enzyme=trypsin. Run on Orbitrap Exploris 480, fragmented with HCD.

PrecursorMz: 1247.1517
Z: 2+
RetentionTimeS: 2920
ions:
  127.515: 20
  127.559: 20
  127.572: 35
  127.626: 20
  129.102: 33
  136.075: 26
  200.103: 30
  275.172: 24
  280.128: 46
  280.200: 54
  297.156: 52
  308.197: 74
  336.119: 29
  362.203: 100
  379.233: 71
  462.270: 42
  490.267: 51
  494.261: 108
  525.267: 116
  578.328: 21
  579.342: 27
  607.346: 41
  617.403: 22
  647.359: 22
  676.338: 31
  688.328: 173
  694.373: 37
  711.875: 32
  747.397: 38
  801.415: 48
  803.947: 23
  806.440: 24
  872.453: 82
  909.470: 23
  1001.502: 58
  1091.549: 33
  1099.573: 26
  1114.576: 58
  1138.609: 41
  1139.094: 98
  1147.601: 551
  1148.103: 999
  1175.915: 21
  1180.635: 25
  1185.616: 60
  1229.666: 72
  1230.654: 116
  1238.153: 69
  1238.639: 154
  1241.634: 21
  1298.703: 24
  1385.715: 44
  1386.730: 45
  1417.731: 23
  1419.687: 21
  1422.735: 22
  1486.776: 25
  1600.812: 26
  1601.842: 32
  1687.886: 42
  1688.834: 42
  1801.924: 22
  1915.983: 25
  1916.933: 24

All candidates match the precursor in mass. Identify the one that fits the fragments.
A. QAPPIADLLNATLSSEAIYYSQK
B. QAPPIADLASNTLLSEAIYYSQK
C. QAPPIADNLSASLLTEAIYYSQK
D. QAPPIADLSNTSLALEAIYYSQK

(D)
Per candidate, the matched b and y ions number 14 for A, 14 for B, 13 for C and 18 for D.

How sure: almost certain, 99%
Annotation:
m/z 1148.103: y21++ 13C
m/z 1147.601: y21++
m/z 688.328: y5
m/z 1238.639: precursor-NH3++
m/z 525.267: y4
m/z 494.261: PPIAD internal
m/z 362.203: y3
m/z 1139.094: y21-NH3++
m/z 872.453: y7
m/z 308.197: PPI internal
m/z 379.233: APPI internal
m/z 1238.153: precursor-H2O++
m/z 1185.616: y10
m/z 1001.502: y8
m/z 1114.576: y9
m/z 297.156: b3
m/z 490.267: b5-NH3
m/z 801.415: y6
m/z 280.128: b3-NH3
m/z 607.346: PPIADL internal
m/z 1091.549: b11-NH3
m/z 129.102: y1-H2O
m/z 676.338: b7-NH3
m/z 200.103: b2
m/z 1600.812: y14
m/z 136.075: immonium Y
m/z 1486.776: y13
m/z 1915.983: y17
m/z 275.172: y2
m/z 806.440: b8
m/z 1298.703: y11
m/z 578.328: b6